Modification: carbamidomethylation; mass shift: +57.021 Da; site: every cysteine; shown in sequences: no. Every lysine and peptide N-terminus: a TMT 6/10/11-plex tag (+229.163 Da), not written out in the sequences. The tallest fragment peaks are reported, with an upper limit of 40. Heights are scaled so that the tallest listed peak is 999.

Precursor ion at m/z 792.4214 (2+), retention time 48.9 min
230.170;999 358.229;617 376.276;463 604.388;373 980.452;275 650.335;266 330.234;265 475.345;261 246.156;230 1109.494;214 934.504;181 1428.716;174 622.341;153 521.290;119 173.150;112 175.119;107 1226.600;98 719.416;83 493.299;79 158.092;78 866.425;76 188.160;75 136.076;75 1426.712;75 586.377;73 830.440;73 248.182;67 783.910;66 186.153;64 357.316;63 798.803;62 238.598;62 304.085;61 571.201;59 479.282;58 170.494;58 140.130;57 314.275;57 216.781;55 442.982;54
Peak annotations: y1 376.28; y2 475.35; y3 604.39; y4 719.42; y6 934.50; y8 1226.60; b1 358.23; b2 521.29; b3 650.34; b6 980.45; b7 1109.49; y3-H2O 586.38; y5-NH3 830.44; a1 330.23; a2 493.30; a3 622.34; prec-NH3(2+) 783.91; immonium Y 136.08; tag ion 230.17
Match: QYESQDEVK
Probability: 99%
Modified residues: only the fixed ones; Chemical formula: C63[13C]8H112N14[15N]2O24; Precursor mass error: +2.4 ppm; Bonds covered: 7 of 8; Order not fixed by the main ion series: S4-Q5

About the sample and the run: The biological material was derived from Mus musculus. Protease used: trypsin. Spectra were acquired on Orbitrap Fusion Lumos.